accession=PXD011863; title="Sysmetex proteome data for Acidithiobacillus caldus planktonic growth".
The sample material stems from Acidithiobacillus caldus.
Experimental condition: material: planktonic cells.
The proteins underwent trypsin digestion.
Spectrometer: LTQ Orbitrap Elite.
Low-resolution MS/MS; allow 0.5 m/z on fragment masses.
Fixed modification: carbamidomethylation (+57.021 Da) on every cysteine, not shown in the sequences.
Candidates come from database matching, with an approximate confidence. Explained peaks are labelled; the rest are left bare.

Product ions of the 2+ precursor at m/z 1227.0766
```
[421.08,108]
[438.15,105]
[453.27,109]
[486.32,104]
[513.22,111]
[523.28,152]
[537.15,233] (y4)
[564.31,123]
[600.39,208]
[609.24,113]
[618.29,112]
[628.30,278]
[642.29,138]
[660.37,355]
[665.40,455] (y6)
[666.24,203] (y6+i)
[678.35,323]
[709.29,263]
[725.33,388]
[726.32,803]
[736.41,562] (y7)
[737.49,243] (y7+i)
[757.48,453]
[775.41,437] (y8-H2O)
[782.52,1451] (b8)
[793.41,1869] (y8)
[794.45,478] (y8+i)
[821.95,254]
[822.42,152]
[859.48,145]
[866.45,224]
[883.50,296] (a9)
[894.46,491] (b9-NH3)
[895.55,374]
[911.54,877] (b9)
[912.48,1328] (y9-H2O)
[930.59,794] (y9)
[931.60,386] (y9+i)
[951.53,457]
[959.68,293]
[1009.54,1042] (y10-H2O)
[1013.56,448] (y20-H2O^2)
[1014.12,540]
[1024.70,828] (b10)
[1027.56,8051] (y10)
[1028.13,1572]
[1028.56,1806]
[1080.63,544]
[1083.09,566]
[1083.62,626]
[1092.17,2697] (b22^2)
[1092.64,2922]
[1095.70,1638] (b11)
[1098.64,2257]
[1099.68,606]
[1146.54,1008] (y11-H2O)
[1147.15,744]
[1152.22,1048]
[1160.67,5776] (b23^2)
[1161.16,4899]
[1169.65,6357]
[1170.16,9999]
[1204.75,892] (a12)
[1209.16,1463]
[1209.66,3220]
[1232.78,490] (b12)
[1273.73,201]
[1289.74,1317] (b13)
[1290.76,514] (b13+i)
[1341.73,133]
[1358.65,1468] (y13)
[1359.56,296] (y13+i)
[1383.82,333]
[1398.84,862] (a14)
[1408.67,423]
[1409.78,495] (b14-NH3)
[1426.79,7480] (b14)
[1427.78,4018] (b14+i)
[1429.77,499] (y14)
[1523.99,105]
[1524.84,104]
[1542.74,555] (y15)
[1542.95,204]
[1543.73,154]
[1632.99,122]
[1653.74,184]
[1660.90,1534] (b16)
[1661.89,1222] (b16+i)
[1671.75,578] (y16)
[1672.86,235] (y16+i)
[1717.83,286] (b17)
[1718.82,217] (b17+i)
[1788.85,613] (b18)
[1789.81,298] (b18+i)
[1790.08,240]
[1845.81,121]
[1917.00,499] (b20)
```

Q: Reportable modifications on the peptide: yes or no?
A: No, none to report.

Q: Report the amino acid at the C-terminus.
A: Aspartate, i.e. D.

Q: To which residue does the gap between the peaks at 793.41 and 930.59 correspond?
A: The step is 137.18; histidine (H) has residue mass 137.06 and matches it.

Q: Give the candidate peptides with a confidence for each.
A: GVRPATAEELAHGHPHGAGAHEHD
Probability correct: 99%